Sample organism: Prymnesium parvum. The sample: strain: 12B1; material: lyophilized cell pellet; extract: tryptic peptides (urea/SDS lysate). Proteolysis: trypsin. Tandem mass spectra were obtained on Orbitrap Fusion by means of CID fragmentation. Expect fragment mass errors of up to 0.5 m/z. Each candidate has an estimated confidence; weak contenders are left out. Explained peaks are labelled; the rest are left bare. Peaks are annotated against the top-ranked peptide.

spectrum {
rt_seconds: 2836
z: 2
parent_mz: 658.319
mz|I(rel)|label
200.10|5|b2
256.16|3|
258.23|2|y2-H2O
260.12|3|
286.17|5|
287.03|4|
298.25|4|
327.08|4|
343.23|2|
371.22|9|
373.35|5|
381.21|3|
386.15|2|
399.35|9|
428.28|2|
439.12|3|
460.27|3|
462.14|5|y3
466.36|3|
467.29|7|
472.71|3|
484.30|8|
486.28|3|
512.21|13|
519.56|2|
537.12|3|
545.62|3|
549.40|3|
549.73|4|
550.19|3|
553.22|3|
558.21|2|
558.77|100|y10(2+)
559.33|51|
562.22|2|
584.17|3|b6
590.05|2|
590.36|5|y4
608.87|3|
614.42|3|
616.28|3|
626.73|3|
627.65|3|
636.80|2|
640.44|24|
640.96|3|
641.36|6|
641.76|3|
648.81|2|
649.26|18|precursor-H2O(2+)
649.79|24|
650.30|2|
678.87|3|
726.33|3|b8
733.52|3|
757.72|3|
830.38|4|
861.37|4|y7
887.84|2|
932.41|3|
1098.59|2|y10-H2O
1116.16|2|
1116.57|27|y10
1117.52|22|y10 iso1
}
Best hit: AQPGTEAAQWTR (high, 90%)
Modifications: none; Formula: C56H86N18O19; Monoisotopic mass: 1314.6317 Da; Cleavages seen: 5 of 11; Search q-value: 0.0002; Protein: Uncharacterized protein (AB1Y20_021392, A0AB34JLY6); Protein positions: 393-404; Organism: Prymnesium parvum; Stretches of unproven order: A1-Q2, P3-T5, W10-R12